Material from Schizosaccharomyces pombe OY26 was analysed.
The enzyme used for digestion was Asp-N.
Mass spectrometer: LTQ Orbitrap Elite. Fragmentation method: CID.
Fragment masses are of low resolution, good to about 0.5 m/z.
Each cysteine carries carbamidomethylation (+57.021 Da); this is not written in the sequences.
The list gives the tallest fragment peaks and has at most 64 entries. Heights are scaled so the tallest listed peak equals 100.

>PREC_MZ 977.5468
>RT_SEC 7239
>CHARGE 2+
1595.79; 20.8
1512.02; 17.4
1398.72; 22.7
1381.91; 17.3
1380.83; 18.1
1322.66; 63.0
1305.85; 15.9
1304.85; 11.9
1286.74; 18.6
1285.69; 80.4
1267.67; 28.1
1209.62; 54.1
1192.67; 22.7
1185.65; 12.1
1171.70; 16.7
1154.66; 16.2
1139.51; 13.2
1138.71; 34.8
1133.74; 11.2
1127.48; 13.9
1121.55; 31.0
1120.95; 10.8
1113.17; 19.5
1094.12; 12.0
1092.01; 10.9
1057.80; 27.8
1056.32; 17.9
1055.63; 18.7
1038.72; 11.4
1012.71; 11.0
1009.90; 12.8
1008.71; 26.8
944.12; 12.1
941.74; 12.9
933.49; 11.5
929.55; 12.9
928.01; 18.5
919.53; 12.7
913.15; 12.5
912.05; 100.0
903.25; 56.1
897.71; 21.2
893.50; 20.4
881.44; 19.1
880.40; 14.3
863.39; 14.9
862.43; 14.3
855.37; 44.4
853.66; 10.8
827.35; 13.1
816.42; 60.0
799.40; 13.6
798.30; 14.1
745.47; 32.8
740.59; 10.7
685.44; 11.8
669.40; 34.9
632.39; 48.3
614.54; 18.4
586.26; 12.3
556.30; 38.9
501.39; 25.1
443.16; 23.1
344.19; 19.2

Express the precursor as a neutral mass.
1953.079 Da = 2 × (m/z − 1.00728).

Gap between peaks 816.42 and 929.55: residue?
That is a gap of 113.13, so it matches leucine or isoleucine (L/I) (residue mass 113.08).

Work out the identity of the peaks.
344.19 is b3, 443.16 is b4, 556.30 is b5, 586.26 is y12++, 632.39 is y6, 669.40 is b6, 745.47 is y7, 816.42 is y8, 862.43 is b17++, 880.40 is b8-NH3, 912.05 is b18++, 929.55 is y9, 1121.55 is b11-NH3, 1138.71 is b11, 1139.51 is b11 M+1, 1154.66 is y12-NH3, 1171.70 is y12, 1192.67 is b12-NH3, 1209.62 is b12, 1267.67 is y13-H2O, 1285.69 is y13, 1286.74 is y13 M+1, 1322.66 is b13, 1380.83 is y14-H2O, 1381.91 is y14-H2O M+1, 1398.72 is y14, 1512.02 is y15, 1595.79 is b16

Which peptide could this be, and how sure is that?
DIDVLINNAGLALGTDKVI
Posterior probability: 0.99

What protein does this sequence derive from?
NADP-dependent 3-hydroxy acid dehydrogenase (SPAC521.03, Q9P7B4), residues 85 to 103.

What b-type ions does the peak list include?
b3, b4, b5, b6, b11, b12, b13, b16, b17 and b18.